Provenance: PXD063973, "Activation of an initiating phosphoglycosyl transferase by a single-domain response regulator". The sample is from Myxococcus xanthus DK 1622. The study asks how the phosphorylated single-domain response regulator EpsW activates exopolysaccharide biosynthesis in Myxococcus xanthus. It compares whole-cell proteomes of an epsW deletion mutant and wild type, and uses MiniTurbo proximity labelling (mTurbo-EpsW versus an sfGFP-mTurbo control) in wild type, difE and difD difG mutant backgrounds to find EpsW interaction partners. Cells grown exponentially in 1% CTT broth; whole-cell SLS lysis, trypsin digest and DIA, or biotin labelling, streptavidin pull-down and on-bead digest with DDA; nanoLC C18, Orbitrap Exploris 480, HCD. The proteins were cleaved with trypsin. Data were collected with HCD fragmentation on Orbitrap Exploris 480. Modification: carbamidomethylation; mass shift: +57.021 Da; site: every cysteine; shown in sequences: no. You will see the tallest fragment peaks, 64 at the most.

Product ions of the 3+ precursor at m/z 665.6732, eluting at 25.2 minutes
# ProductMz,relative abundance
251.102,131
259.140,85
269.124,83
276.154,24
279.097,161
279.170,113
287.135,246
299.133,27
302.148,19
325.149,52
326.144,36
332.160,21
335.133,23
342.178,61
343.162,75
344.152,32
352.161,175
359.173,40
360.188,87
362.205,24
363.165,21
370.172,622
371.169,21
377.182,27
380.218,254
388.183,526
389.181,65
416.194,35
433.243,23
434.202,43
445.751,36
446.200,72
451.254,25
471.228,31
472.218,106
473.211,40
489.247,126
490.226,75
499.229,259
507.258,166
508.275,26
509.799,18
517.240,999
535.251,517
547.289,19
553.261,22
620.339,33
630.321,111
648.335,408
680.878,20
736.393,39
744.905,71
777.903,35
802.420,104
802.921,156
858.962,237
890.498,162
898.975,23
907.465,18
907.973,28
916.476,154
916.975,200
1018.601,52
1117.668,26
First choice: YDLDQNEVKPYLQLEK
Posterior probability: 99%
Formula: C90H139N21O30 | Theoretical neutral mass: 1993.9997 Da | Precursor error: -1.0 ppm | Cleavages seen: 9 of 15 | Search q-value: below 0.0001 | Source protein: Peptidyl-dipeptidase Dcp (dcp, Q1DA16) | Protein positions: 393-408 | Precursor neutral mass: 1993.998 Da | Order not fixed by the main ion series: N6-E7, P10-L14, E15-K16
Peak labels: 276.15 y2, 890.50 y7, 445.75 y7^2, 1018.60 y8, 509.80 y8^2, 1117.67 y9, 680.88 y11^2, 744.91 y12^2, 802.42 y13^2, 858.96 y14^2, 916.48 y15^2, 279.10 b2, 553.26 b9^2, 736.39 y12-17^2, 907.47 y15-18^2, 251.10 a2, 802.92 y13^2+i, 907.97 y15-18^2+i, 916.98 y15^2+i